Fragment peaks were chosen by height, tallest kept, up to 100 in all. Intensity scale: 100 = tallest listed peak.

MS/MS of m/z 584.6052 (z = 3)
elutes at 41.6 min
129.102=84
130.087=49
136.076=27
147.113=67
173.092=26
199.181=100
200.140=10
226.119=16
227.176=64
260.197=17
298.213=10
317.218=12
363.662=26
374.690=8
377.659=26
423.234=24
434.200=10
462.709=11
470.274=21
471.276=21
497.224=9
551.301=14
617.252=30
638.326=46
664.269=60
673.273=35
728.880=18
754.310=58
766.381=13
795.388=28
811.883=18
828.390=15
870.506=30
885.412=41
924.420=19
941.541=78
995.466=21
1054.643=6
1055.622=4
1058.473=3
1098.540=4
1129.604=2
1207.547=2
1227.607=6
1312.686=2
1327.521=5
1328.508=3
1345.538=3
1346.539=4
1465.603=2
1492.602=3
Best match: (+42.01)-SSEDRHLGSSCGSFIK
Reliability: 0.99
Modified residues: acetylation on the N-terminus
Monoisotopic mass: 1750.7944 Da
Mass error: -0.4 ppm
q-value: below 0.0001
Source protein: Steroid hormone receptor ERR2 (Esrrb, Q61539)
Organism: Mus musculus
Neutral mass: 1750.794 Da
Residues the ladder does not order: S2-R5, S9-S13
Matched peaks:
mz,ion
147.113,y1 +K
260.197,y2 +I
828.390,y8
885.412,y9 +G
811.883,y15 2+
617.252,b5
754.310,b6 +H
377.659,b6 2+
434.200,b7 2+ +L
924.420,b8 +G
462.709,b8 2+
1345.538,b13
673.273,b13 2+
1492.602,b14 +F
129.102,y1-H2O
130.087,y1-NH3
497.224,b9-H2O 2+
1327.521,b13-H2O
1328.508,b13-NH3
664.269,b13-H2O 2+
1346.539,b13 M+1
Likely co-fragmented peptide: LLASTLVHSVK [z=2] - b2 227.176, b3 298.213, y4 470.274, y8 870.506, y9 941.541

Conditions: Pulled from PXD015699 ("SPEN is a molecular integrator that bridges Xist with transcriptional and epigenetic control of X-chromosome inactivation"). The sample was taken from Mus musculus. Sample details: material: nuclear extract; extract: GFP-trap immunoprecipitate. Proteolysis: trypsin. The instrument in this experiment was Q Exactive HF-X; ions were fragmented by HCD.